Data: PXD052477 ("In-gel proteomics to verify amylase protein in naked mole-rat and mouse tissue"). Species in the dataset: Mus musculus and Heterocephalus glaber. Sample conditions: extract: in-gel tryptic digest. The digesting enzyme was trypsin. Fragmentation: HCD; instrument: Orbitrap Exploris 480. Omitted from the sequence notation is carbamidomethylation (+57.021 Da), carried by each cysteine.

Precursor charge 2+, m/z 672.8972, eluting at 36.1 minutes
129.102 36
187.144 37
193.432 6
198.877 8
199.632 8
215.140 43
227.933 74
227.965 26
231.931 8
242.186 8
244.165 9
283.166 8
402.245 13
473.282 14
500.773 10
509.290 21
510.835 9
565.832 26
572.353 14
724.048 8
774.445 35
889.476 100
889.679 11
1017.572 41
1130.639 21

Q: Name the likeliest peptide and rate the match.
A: TLLKDTTVAGLGR, probability 99%

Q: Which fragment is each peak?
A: a2 187.144, b2 215.140, internal-LK 242.186, y4 402.245, y5 473.282, y10-17(2+) 500.773, y10(2+) 509.290, y11(2+) 565.832, y6 572.353, y8 774.445, y9 889.476, y10 1017.572

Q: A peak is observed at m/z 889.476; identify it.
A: m/z 889.476 = y9; the last 9 residues (DTTVAGLGR), charge 1+.

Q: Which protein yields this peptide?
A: Trifunctional enzyme subunit alpha, mitochondrial (HADHA, G5CBK7, Heterocephalus glaber), residues 387 to 399.

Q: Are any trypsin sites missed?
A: 1; cleavage was missed after K4.

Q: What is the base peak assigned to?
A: For m/z 889.476, the assignment is y9: the last 9 residues (DTTVAGLGR), charge 1+.